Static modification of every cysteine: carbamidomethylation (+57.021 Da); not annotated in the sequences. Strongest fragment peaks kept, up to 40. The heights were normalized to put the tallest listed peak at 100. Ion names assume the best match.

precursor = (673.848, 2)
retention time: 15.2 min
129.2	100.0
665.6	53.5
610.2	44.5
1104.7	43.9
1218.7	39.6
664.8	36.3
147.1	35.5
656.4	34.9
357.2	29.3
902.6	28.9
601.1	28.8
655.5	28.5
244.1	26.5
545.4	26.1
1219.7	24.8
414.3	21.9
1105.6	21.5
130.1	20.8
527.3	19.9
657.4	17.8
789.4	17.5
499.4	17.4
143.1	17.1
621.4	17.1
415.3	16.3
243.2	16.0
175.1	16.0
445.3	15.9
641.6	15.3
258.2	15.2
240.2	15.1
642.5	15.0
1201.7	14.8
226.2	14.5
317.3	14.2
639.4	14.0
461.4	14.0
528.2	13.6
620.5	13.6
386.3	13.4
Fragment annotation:
y1 +K: 147.1
y4 +RLE: 545.4
y6 +ED: 789.4
y7 +L: 902.6
y9 +SD: 1104.7
y10 +N: 1218.7
y10++: 610.2
b2 +KN: 243.2
b4 +SD: 445.3
y1-H2O: 129.2
y2-H2O: 258.2
y6-H2O++: 386.3
b2-NH3: 226.2
y4-H2O or b9-H2O++: 527.3
b10++ or y10-H2O++: 601.1
precursor-H2O++: 664.8
y9 M+1: 1105.6
y10 M+1: 1219.7
Top candidate: KNSDLEDRLEK (very strong, 99%)
Formula: C55H95N17O22
Share of listed intensity explained: 55%
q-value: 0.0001
Protein: Uncharacterized protein (A0A913WWE5)
Location: 316-326
Stretches of unproven order: S3-D4, E6-D7, R8-E10

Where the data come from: Species: Exaiptasia diaphana. Sample details: material: host tissue fraction (symbionts removed). Proteolysis: trypsin. The peptide ions were fragmented by HCD; the mass spectrometer was Orbitrap Fusion Lumos. The fragment scans are low resolution (about ±0.5 m/z).